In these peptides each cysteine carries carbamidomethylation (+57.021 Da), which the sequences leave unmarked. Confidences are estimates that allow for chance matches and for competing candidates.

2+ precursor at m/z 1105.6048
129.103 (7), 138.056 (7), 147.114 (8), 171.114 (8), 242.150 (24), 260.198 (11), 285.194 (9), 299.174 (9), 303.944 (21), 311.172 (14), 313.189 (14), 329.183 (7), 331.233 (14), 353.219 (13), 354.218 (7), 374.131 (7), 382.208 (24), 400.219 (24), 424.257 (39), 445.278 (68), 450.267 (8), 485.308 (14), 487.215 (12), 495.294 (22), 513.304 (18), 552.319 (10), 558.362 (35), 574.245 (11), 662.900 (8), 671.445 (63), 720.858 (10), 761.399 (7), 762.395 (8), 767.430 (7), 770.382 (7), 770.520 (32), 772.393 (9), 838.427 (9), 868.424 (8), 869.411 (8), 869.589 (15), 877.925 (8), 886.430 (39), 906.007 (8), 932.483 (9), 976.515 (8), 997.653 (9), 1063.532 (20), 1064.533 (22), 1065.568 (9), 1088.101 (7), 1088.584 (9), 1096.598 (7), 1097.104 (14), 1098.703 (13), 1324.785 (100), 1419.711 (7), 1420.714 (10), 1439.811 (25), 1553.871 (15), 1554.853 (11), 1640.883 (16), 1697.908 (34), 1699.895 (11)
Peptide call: LGAASLGSNDPETQVVLINAIK - secure
Mods: none
Formula: C96H164N26O33
From protein: Talin-2 (Tln2, Q71LX4)
Position in protein: 1976-1997
Residues the ladder does not order: L1-G2, P11-E12
Explained peaks:
129.103 → y1-H2O+
147.114 → y1+
171.114 → b2+
242.150 → b3+
260.198 → y2+
285.194 → a4+
299.174 → internal INA
311.172 → internal TQV-H2O
313.189 → b4+
329.183 → internal TQV
331.233 → y3+
374.131 → internal GSND
382.208 → b5-H2O+
400.219 → b5+
445.278 → y4+
485.308 → a6+
495.294 → b6-H2O+
513.304 → b6+
552.319 → b7-H2O+
558.362 → y5+
662.900 → y12++
671.445 → y6+
770.520 → y7+
868.424 → b10-H2O+
869.411 → b10-NH3+
869.589 → y8+
886.430 → b10+
906.007 → y17++
976.515 → y19-NH3++
997.653 → y9+
1096.598 → prec-H2O++
1097.104 → prec-NH3++
1098.703 → y10+
1324.785 → y12+
1439.811 → y13+
1553.871 → y14+
1640.883 → y15+
1697.908 → y16+

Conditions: The sample originates from Mus musculus. The sample: genotype: wild type; health: healthy. The proteins were cleaved with trypsin. Instrument: Q Exactive HF-X, HCD.